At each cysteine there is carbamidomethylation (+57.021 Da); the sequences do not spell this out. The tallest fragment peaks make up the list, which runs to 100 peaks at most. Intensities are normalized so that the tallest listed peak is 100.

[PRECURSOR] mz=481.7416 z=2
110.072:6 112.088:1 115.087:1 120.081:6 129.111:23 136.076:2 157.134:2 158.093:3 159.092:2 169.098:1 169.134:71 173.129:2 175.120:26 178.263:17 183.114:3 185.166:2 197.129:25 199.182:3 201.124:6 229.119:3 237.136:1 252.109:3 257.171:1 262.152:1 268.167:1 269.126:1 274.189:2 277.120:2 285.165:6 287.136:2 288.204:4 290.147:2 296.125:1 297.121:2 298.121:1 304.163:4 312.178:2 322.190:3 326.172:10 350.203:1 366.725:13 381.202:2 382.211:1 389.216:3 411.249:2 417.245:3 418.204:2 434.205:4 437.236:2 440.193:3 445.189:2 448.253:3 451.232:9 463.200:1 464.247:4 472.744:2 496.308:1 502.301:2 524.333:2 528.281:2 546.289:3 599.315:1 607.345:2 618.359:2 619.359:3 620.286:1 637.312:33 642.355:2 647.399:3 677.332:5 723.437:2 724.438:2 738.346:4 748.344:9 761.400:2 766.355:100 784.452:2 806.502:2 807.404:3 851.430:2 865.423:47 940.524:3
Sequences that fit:
1. PVEWFER | confident, 99%
Chemical formula: C46H63N11O12; Monoisotopic mass: 961.4658 Da; Precursor error: +3.0 ppm; Intensity explained: 67%; Bonds covered: 6 of 6; Protein: Phosphoglycerate mutase protein (RHE_CH02353, Q2K7Q3); Position in protein: 188-194; Taxon: Rhizobium etli; Stretches of unproven order: none
Peak annotations: 766.355 is y5+, 169.134 is a2+, 865.423 is y6+, 637.312 is y4+, 175.120 is y1+, 197.129 is b2+, 326.172 is b3+, 748.344 is y5-H2O+, 451.232 is y3+, 120.081 is imm. F, 201.124 is int. VE-CO, 434.205 is y3-NH3+, 304.163 is y2+, 158.093 is y1-NH3+, 229.119 is int. VE, 159.092 is imm. W, 287.136 is y2-NH3+, 277.120 is int. FE, 445.189 is int. EWF-H2O, 112.088 is imm. R-NH3, 620.286 is y4-NH3+, 463.200 is int. EWF

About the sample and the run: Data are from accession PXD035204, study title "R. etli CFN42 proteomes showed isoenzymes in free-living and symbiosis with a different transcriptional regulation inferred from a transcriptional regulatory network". The specimen is from Rhizobium etli CFN 42. The sample: strain: CFN42; material: bacteroids from root nodules; setting: symbiosis with Phaseolus vulgaris; time: 18 days post-inoculation. Peptides were generated by digestion with trypsin. These are HCD spectra acquired on LTQ.